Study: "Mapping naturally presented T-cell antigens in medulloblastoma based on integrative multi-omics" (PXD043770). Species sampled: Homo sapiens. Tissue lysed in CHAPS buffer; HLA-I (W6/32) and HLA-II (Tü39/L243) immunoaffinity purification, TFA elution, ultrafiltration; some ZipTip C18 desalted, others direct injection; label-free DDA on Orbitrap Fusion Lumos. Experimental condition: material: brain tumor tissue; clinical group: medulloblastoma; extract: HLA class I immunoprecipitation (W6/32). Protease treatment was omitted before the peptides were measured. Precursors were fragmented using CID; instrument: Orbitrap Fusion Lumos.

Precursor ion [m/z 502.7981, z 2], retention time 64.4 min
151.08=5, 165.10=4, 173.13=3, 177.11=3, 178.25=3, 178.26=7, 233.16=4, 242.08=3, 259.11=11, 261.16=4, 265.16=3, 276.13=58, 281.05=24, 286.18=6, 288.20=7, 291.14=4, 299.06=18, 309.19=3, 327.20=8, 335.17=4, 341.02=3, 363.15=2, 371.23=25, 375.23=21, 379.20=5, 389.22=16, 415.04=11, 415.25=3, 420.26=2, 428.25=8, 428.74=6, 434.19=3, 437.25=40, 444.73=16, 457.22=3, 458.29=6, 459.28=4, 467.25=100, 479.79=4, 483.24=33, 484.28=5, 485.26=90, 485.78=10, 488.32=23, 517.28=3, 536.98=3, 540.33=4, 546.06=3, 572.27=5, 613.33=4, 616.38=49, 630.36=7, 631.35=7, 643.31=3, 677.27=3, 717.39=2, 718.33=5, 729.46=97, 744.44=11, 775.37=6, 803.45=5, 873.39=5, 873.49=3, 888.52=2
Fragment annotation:
259.11	b2-NH3
276.13	b2
288.20	y2
375.23	y3
389.22	b3
420.26	y7-H2O 2+
428.25	b7-H2O 2+
428.74	b7-NH3 2+
437.25	b7 2+
488.32	y4
517.28	b4
613.33	b5-NH3
616.38	y5
630.36	b5
717.39	b6
729.46	y6
873.49	b7
Potential peptides:
1. FQIQISRI [very strong, 99%]
PTMs: none
Formula: C46H77N13O12
Share of listed intensity explained: 42%
Bonds covered: 6 of 7
From protein: Oncostatin-M-specific receptor subunit beta (OSMR, Q99650)
Order not shown by the fragments: F1-Q2